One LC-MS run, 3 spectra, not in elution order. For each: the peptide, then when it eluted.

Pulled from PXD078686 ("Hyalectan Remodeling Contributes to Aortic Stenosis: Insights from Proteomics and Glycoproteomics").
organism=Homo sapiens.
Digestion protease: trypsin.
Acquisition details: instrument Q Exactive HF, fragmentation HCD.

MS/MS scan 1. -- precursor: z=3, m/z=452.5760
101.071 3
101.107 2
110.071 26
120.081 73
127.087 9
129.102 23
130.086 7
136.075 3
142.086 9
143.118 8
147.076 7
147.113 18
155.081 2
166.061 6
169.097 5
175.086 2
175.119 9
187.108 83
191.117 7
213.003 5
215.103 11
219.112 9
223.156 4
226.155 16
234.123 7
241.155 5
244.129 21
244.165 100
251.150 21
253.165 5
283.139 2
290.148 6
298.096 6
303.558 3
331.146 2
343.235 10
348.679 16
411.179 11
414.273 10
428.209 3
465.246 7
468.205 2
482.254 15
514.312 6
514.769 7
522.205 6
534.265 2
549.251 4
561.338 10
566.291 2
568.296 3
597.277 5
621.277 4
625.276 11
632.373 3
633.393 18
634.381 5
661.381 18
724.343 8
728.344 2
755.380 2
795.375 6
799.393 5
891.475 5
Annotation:
147.11  y1 +K
244.17  y2 +P
343.24  y3 +V
414.27  y4 +A
561.34  y5 +F
632.37  y6 +A
891.48  y8 +C[+57.0215]V
514.77  y9(2+) +H
215.10  b2 +DV
465.25  b4 +LH
625.28  b5 +C[+57.0215]
724.34  b6 +V
795.38  b7 +A
129.10  y1-H2O
130.09  y1-NH3
226.16  y2-H2O
187.11  a2
597.28  a5
191.12  int. AF-CO
219.11  int. AF
223.16  int. LH-CO
251.15  int. LH
290.15  int. AFA
298.10  int. HC[+57.0215]
411.18  int. LHC[+57.0215]
468.21  int. HC[+57.0215]VA
101.11  Imm-K
110.07  Imm-H
120.08  Imm-F
Peptide call: DVLHC[+57.0215]VAFAVPK
Chance of being right: 99%
Alternatives: none found
Eluted at 59.9 min

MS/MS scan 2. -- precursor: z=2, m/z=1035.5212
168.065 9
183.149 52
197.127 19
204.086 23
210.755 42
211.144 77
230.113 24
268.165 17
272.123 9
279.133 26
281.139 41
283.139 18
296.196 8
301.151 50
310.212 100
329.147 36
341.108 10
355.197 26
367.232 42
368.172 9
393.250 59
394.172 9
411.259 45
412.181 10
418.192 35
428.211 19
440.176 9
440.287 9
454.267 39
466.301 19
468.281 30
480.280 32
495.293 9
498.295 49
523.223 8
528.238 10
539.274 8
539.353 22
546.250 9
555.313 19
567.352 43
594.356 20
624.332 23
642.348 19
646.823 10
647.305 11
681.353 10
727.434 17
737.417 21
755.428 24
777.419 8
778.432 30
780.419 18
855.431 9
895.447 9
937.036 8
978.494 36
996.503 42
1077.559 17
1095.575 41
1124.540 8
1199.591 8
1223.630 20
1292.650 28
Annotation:
418.19  y5
546.25  y6 +Q
647.31  y7 +T
197.13  b2 +VP
296.20  b3 +V
367.23  b4 +A
466.30  b5 +V
594.36  b6 +Q
780.42  b8 +GE
895.45  b9 +D
996.50  b10 +T
1095.58  b11 +V
1223.63  b12 +Q
528.24  y6-H2O
978.49  b10-H2O
1077.56  b11-H2O
1292.65  b13-H2O
268.17  int. PVA
272.12  int. DGV
329.15  int. GDGV
495.29  int. PVAVQ
Peptide call: VPVAVQGEDTVQSLTQGDGVA
Chance of being right: 99%
Alternatives: none found
Eluted at 71.7 min

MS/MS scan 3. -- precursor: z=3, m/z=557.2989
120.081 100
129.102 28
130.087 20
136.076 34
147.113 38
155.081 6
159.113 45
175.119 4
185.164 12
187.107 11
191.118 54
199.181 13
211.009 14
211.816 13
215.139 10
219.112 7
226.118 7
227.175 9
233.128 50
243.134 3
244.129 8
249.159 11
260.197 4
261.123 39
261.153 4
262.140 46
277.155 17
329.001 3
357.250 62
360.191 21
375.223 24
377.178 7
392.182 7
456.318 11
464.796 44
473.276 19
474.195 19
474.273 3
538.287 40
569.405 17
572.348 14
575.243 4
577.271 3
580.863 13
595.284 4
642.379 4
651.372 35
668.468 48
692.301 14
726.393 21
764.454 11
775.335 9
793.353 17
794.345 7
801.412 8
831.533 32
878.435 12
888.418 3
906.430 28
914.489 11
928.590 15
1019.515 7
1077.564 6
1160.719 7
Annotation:
147.11  y1 +K
262.14  y2 +D
375.22  y3 +L
538.29  y4 +Y
651.37  y5 +I
764.45  y6 +I
726.39  y12(2+)
219.11  b2 +AF
577.27  b5 +SDR
692.30  b6 +N[+0.9840]
793.35  b7 +T
906.43  b8 +L
1019.52  b9 +I
129.10  y1-H2O
130.09  y1-NH3
244.13  y2-H2O
775.34  b7-H2O
888.42  b8-H2O
191.12  a2
878.44  a8
199.18  int. LI-CO
215.14  int. TL
227.18  int. LI
249.16  int. IY-CO
277.16  int. IY
392.18  int. YLD
474.20  int. SDRN[+0.9840]
120.08  Imm-F
136.08  Imm-Y
Peptide call: AFSDRN[+0.9840]TLIIYLDK
Chance of being right: 99%
Alternatives: none found
Eluted at 65.9 min